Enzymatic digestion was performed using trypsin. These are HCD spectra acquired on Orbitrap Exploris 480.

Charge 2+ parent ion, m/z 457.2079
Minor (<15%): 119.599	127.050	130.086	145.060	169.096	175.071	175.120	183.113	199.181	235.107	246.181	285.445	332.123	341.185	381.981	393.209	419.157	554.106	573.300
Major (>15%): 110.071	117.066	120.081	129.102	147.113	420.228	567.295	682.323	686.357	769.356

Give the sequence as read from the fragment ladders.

The uncharged mass of the precursor at m/z 457.2079 (2+) is 912.401 Da.

The y ions, taken from the C-terminus, build up from water plus a proton (19.018):
y1 147.113: +128.095 = K
y2 246.181: +99.068 = V
y? 420.228: +174.047 = a gap consistent with S + S
y? 567.295: +147.067 = F
y? 682.323: +115.028 = D
y? 769.356: +87.033 = S
MH+ - last y ion: 144.05 = a gap that fits G + S (order open)

Together the steps give [144.05]SDF[174.047]VK, with each open stretch written as its mass.

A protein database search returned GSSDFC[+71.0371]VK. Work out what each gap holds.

144.05: GS, 144.053 by calculation
174.047: C[+71.0371], 174.046 by calculation
Total: 912.401 Da calculated, 912.401 Da from the precursor.

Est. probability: 0.90
Annotation:
ion	m/z
y1 +K	147.113
y2 +V	246.181
y3 +C[+71.0371]	420.228
y4 +F	567.295
y5 +D	682.323
y6 +S	769.356
b2 +GS	145.060
y1-H2O	129.102
y1-NH3	130.086
b2-H2O	127.050
a2	117.066
int. SS	175.071
imm F	120.081